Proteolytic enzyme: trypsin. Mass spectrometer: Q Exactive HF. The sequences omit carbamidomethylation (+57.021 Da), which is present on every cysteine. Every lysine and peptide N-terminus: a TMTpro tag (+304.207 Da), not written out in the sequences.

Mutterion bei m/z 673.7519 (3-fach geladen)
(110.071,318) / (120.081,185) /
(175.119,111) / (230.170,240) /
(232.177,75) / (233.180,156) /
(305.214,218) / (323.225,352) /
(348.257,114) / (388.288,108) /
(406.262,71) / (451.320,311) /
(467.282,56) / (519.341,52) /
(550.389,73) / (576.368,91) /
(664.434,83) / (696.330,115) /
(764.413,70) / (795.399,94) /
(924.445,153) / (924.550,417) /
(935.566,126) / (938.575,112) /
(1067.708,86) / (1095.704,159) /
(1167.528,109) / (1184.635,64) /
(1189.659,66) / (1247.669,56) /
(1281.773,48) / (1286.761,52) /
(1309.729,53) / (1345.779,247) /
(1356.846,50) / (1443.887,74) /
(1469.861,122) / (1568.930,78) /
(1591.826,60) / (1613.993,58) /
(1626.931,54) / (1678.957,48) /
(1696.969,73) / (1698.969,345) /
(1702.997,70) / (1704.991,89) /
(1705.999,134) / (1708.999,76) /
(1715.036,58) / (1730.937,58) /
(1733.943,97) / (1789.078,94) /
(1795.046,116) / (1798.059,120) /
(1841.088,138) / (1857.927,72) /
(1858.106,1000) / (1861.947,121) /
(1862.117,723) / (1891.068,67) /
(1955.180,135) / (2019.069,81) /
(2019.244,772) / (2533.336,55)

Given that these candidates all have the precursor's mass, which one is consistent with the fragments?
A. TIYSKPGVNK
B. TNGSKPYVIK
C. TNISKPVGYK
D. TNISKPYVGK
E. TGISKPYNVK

Answer: E
A count of matched b and y ions gives 6 for A, 4 for B, 4 for C, 4 for D and 12 for E.

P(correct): 0.99
Peak identities: 305.214 (cleaved tag), 406.262 (b1), 451.320 (y1), 550.389 (y2), 576.368 (b3), 664.434 (y3), 924.550 (y5), 1067.708 (a5), 1095.704 (b5), 1356.846 (y6), 1443.887 (y7), 1469.861 (b8), 1568.930 (b9), 1613.993 (y9), 2019.244 (prec)